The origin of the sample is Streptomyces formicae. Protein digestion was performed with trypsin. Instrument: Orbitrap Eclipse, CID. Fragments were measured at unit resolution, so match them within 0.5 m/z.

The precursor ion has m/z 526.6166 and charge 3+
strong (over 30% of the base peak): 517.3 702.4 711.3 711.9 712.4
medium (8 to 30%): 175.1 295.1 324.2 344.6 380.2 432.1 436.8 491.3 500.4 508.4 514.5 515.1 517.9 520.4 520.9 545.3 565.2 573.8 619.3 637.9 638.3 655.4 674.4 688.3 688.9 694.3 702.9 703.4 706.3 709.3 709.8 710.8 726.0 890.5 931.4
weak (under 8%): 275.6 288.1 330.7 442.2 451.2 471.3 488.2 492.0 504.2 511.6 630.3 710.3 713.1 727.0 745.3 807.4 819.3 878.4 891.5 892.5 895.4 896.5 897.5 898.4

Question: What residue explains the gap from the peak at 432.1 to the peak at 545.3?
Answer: Here the gap is 113.2, a match for leucine or isoleucine (L/I) with its residue mass of 113.1.

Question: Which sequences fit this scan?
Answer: {"[TMTpro]-ARDWAEIQER": "99%"}

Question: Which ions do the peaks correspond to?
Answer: 702.4 [b9++]; 517.3 [b6++]; 324.2 [b3++]; 637.9 [b8++]; 545.3 [y4+]; 674.4 [y5+]; 931.4 [y7+]; 175.1 [y1+]; 573.8 [b7++]; 619.3 [a3+]; 432.1 [y3+]; 508.4 [b6-H2O++]; 520.9 [parent-H2O+++]; 630.3 [b3-NH3+]; 745.3 [y6+]

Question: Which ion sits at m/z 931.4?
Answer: m/z 931.4 is due to y7+, that is, the last 7 residues (WAEIQER), charge 1+.